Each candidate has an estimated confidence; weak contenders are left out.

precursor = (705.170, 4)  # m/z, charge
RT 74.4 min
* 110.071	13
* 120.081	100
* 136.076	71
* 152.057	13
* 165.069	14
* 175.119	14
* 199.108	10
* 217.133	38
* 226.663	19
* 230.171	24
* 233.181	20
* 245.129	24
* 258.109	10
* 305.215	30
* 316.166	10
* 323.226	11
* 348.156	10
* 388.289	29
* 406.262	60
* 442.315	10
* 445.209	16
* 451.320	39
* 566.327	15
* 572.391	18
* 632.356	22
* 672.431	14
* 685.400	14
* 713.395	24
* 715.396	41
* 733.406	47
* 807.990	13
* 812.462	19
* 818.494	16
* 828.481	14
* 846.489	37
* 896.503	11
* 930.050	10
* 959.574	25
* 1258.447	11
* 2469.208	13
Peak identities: 451.320 [y1 +K[+304.2071]] | 442.315 [y2^2+ +K[+304.2071]] | 572.391 [y4^2+ +FL] | 672.431 [y6^2+ +EA] | 807.990 [y9^2+ +AEA] | 930.050 [y11^2+ +PF] | 406.262 [b1 +[+304.2071]-T] | 632.356 [b3 +PE] | 733.406 [b4 +T] | 846.489 [b5 +L] | 959.574 [b6 +L] | 715.396 [b4-H2O] | 828.481 [b5-H2O] | 818.494 [a5] | 217.133 [int. PF-CO] | 245.129 [int. PF] | 316.166 [int. PFA] | 348.156 [int. FAE] | 445.209 [int. PFAE] | 120.081 [imm. F] | 305.215 [tag ion]
Possible identities:
- [+304.2071]-TPETLLPFAEAEAFLK[+304.2071]K[+304.2071] | 99%
Modifications: a TMTpro tag on the N-terminus, a TMTpro tag on K16 and a TMTpro tag on K17
Calculated mass: 2816.6510 Da
Bonds covered: 10 of 16
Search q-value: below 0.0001
Taxon: Homo sapiens
Order not shown by the fragments: P2-E3, P7-F8, A9-A11, E12-A13, F14-L15

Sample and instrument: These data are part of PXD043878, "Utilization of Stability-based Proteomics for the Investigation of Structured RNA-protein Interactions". The sample was prepared from Homo sapiens. The proteins were cleaved with trypsin. Precursors were fragmented using HCD; instrument: Orbitrap Exploris 480.